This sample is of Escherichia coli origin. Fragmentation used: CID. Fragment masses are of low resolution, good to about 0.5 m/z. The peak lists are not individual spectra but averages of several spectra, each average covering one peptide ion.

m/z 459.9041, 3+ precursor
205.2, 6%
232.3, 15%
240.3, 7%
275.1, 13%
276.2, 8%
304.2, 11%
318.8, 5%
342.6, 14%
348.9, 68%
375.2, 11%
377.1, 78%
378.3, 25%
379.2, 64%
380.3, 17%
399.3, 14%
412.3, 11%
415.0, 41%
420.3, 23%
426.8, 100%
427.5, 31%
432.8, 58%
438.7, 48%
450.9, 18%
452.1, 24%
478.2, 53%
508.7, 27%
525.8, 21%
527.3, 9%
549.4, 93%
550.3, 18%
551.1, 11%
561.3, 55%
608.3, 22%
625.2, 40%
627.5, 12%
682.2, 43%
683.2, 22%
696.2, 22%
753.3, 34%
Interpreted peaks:
232.3  y2 +GR
379.2  y3 +M[Oxidation]
478.2  y4 +V
549.4  y5 +A
275.1  y5++
696.2  y6 +M[Oxidation]
348.9  y6++
753.3  y7 +G
377.1  y7++
426.8  y8++ +V
561.3  y11++ +IGV
682.2  b7
415.0  b8++ +M[Oxidation]
450.9  b9++ +A
304.2  b6-H2O++
625.2  b6 or y12++
380.3  y3 isotope
550.3  y5 isotope
683.2  b7 isotope
Peptide matches:
1) QQIGVVGM[Oxidation]AVM[Oxidation]GR 99%
Mods: oxidation on M8 and oxidation on M11; Elemental formula: C56H100N18O18S2; Theoretical neutral mass: 1376.6904 Da; Bonds covered: 8 of 12; Source protein: 6-phosphogluconate dehydrogenase, decarboxylating (gnd, P00350); Taxon: Escherichia coli